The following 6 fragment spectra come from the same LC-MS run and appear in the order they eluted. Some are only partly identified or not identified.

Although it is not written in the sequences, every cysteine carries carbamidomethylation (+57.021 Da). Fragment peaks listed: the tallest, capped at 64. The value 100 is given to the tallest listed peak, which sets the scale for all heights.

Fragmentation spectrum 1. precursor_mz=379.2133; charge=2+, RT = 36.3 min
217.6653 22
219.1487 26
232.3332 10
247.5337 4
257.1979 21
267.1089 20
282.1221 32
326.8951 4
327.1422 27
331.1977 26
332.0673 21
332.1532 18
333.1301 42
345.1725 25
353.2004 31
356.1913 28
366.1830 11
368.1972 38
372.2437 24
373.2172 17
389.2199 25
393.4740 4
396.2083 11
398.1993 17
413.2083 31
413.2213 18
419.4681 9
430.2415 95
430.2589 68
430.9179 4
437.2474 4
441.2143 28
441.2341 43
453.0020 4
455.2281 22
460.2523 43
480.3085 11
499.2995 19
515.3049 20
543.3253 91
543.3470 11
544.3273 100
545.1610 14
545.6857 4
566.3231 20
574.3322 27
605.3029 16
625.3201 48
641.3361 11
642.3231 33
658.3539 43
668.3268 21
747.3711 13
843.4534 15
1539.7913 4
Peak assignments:
m/z 373.2172: y3
m/z 430.2415: y4
m/z 543.3253: y5
m/z 658.3539: y6
m/z 356.1913: y3-NH3
m/z 413.2083: y4-NH3
m/z 641.3361: y6-NH3
Call: VDIGPTR (0.98)
Formula: C32H56N10O11
Share of listed intensity explained: 23%
Precursor neutral mass: 756.412 Da

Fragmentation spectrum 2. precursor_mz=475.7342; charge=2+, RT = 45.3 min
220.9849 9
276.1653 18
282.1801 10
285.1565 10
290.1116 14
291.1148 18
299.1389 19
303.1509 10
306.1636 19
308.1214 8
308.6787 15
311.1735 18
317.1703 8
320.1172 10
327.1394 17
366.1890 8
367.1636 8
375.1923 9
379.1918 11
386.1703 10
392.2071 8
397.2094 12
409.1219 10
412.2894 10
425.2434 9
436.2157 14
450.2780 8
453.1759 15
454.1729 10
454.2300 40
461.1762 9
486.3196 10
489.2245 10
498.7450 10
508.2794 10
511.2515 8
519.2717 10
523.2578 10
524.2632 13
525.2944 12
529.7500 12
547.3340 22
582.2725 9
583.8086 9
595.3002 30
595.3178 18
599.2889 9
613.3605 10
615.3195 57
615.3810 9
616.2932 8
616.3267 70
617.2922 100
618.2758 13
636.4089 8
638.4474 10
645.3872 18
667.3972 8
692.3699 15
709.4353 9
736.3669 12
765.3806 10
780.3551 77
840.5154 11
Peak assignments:
m/z 397.2094: y3
m/z 454.2300: y4
m/z 617.2922: y5
m/z 780.3551: y6
m/z 379.1918: y3-H2O
m/z 436.2157: y4-H2O
m/z 599.2889: y5-H2O
m/z 290.1116: int YGS-H2O
m/z 308.1214: int YGS
Call: GLYYGSYK (0.99)
Formula: C46H63N9O13
Share of listed intensity explained: 27%
Precursor neutral mass: 949.454 Da

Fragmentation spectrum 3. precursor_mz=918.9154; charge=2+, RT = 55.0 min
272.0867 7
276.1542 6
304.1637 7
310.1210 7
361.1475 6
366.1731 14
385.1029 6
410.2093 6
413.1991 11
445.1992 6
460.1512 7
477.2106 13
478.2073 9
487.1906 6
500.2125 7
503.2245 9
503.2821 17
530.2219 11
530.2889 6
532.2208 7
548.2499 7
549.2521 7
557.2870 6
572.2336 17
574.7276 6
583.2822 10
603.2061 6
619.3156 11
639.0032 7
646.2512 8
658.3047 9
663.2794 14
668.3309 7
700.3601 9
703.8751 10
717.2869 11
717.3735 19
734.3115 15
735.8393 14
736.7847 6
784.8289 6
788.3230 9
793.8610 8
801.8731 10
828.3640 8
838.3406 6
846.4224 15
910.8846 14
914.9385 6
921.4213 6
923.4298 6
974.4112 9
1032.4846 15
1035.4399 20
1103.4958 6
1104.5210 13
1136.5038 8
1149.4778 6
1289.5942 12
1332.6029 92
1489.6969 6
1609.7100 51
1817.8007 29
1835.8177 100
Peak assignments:
m/z 276.1542: y2
m/z 503.2821: y4
m/z 717.3735: y6
m/z 846.4224: y7
m/z 1032.4846: y9
m/z 1289.5942: y12
m/z 801.8731: y15^2+
m/z 477.2106: b4
m/z 548.2499: b5
m/z 663.2794: b6
m/z 734.3115: b7
m/z 700.3601: y6-NH3
m/z 735.8393: y14-H2O^2+
m/z 828.3640: y16-H2O^2+
m/z 646.2512: b6-NH3
m/z 717.2869: b7-NH3
m/z 788.3230: b8-NH3
Call: YANQADAADAEVDNIEK (0.99)
Formula: C76H117N21O32
Share of listed intensity explained: 25%
Precursor neutral mass: 1835.816 Da

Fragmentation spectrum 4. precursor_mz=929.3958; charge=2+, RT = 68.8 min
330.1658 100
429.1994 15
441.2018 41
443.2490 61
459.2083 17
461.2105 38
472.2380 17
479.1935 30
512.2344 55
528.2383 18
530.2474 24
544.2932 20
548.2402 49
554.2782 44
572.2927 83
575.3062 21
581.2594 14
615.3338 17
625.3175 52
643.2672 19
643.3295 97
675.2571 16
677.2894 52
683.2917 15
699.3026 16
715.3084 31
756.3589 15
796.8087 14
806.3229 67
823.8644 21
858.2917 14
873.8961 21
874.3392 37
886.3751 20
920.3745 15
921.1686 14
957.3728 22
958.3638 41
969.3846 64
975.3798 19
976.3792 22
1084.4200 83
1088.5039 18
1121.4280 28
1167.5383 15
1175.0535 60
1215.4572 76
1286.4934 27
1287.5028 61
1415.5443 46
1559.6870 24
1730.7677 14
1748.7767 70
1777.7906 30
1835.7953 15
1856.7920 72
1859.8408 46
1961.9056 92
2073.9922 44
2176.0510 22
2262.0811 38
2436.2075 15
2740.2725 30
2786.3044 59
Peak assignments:
m/z 461.2105: y4
m/z 548.2402: y5
m/z 677.2894: y6
m/z 806.3229: y7
m/z 969.3846: y8
m/z 1084.4200: y9
m/z 1215.4572: y10
m/z 1286.4934: y11
m/z 1415.5443: y12
m/z 330.1658: b3
m/z 443.2490: b4
m/z 572.2927: b5
m/z 643.3295: b6
m/z 554.2782: b5-H2O
m/z 625.3175: b6-H2O
m/z 756.3589: b7-H2O
m/z 544.2932: a5
m/z 615.3338: a6
m/z 429.1994: int DLEA
Call: TIDLEAMDYEESGNDR (0.99)
Formula: C75H116N20O33S
Share of listed intensity explained: 43%
Precursor neutral mass: 1856.777 Da

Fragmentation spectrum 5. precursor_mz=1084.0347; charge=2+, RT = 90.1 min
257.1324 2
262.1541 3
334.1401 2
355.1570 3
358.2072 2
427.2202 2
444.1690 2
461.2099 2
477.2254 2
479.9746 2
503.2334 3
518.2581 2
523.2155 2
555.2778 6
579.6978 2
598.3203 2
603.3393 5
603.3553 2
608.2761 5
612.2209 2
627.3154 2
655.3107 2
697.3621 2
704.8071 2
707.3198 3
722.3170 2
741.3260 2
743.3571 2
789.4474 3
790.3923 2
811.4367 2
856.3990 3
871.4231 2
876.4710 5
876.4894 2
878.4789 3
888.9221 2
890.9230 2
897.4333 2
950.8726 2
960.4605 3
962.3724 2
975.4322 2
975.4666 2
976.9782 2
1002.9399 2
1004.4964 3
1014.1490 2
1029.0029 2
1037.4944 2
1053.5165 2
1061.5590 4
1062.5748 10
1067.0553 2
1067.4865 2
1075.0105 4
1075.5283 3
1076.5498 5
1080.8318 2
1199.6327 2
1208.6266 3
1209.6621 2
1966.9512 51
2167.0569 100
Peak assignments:
m/z 262.1541: y2
m/z 789.4474: y7
m/z 876.4710: y8
m/z 1061.5590: y10
m/z 1208.6266: y11
m/z 1966.9512: y18
m/z 427.2202: b4
m/z 555.2778: b5
m/z 358.2072: y3-NH3
m/z 975.4666: y18-NH3^2+
m/z 1075.5283: precursor-NH3^2+
m/z 2167.0569: precursor
m/z 334.1401: int DAF
m/z 444.1690: int EQAD
Call: LSPEQADAFFGQSSVDLISR (0.90)
Formula: C95H147N25O33
Share of listed intensity explained: 60%
Precursor neutral mass: 2166.055 Da

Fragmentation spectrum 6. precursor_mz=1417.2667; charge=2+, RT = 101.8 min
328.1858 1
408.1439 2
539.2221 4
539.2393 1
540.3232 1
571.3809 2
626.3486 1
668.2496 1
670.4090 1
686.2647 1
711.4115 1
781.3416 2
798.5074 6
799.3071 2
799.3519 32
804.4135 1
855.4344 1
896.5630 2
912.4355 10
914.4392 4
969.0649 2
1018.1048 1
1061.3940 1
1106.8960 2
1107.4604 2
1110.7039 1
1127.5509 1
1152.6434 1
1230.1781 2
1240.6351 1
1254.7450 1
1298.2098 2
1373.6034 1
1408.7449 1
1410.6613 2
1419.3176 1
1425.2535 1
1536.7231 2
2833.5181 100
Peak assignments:
m/z 539.2393: y4
m/z 799.3519: y6
m/z 912.4355: y7
m/z 1410.6613: y12
m/z 670.4090: b7
m/z 798.5074: b8
m/z 1018.1048: b21^2+
m/z 781.3416: y6-H2O
m/z 1408.7449: precursor-NH3^2+
m/z 2833.5181: precursor
m/z 328.1858: int LDV
Call: VVSSLLAKPASTVAVGNLDVLPYYDEL (0.60)
Precursor neutral mass: 2832.519 Da

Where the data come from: Sample origin: Schizosaccharomyces pombe 927. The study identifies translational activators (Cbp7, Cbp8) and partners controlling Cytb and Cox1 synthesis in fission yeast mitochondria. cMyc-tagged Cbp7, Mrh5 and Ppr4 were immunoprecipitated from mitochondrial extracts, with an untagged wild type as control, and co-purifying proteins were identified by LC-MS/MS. Conditions of this sample: material: mitochondria; extract: anti-cMyc immunoprecipitate. The peptides come from proteins digested with trypsin. Acquisition instrument: timsTOF Pro.